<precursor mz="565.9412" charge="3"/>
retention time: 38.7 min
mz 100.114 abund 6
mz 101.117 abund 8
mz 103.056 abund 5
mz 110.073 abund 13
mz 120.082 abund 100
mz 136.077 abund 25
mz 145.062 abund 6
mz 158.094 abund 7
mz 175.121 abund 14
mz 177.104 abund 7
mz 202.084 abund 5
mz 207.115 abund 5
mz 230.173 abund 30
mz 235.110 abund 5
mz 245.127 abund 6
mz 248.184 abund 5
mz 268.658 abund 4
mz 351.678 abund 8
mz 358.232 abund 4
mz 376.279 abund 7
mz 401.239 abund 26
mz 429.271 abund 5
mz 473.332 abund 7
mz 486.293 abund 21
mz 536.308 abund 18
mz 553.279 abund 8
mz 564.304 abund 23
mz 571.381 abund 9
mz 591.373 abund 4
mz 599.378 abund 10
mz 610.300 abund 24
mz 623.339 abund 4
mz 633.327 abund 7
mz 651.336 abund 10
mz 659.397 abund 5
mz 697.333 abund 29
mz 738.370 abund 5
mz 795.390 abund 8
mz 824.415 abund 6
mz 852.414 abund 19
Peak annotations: 175.121 = y1+; 553.279 = y5+; 610.300 = y6+; 697.333 = y7+; 401.239 = b3+; 564.304 = b4+; 651.336 = b5+; 738.370 = b6+; 795.390 = b7+; 852.414 = b8+; 158.094 = y1-NH3+; 245.127 = y2-NH3+; 633.327 = b5-H2O+; 536.308 = a4+; 623.339 = a5+; 824.415 = a8+; 145.062 = int SG; 202.084 = int SGG; 207.115 = int FS-CO; 235.110 = int FS; 120.082 = immonium F; 136.077 = immonium Y; 230.173 = intact tag
Sequences that fit:
1) [TMT6plex]-GGGYSSGGFSGGSFSR, confident, 99%
Elemental formula: C70[13C]4H107N20[15N]O25; Calculated monoisotopic mass: 1694.7852 Da; Share of listed intensity explained: 75%; Backbone bonds with an ion: 10 of 15; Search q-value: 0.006; Protein match: Keratin, type I cytoskeletal 10 (Krt10, P02535); Neutral mass: 1694.802 Da; Peptide ends: one end was not made by the enzyme

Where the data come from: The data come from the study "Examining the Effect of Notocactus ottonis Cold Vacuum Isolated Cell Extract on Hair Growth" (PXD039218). Conditions of this sample: organism: Mus musculus; material: skin; treatment: vehicle (propylene glycol, ethanol, water); time: 1 week; fraction: 4. The digest was prepared with trypsin. Fragment spectra were generated by HCD and measured on Q Exactive.